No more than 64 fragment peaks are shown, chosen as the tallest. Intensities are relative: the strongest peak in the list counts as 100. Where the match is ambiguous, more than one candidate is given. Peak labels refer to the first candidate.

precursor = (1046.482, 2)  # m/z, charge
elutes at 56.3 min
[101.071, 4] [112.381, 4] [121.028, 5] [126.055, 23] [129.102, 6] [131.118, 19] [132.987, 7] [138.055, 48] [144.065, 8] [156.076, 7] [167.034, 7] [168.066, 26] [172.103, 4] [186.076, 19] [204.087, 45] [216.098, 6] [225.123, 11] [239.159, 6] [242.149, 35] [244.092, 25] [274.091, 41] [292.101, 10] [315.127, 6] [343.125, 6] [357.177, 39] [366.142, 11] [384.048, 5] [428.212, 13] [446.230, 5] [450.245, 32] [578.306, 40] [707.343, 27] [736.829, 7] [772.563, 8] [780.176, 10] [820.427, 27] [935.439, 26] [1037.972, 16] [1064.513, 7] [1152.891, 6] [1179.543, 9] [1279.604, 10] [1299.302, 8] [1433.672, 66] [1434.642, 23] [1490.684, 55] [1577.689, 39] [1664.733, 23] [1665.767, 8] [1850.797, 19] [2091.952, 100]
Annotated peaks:
101.071: imm Q
216.098: int. TN
225.123: b2-17
242.149: b2
244.092: int. QD
315.127: int. QDA
357.177: b3
428.212: b4
450.245: y3
578.306: y4
707.343: y5
736.829: y13-18(2+)
820.427: y6
1037.972: precursor-17(2+)
1064.513: y8
1279.604: y10
1433.672: y12
1490.684: y13
1577.689: y14
1664.733: y15
1850.797: y17
2091.952: precursor
Ranking:
  LQDASSGPGTNEDLEQRQF: very strong
PTMs: none | Chemical formula: C86H134N26O35 | Calculated mass: 2090.9505 Da | Intensity explained: 60% | Cleavages seen: 12 of 18 | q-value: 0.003 | Protein match: Gastrin (Gast, P48757) | Position in protein: 29-47 | Precursor neutral mass: 2090.949 Da | Residues whose order the peaks leave open: L1-Q2, P8-G9, T10-N11, E12-D13, R17-F19

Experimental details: Biological source: Mus musculus. No protease was added before measurement. The data come from Q Exactive.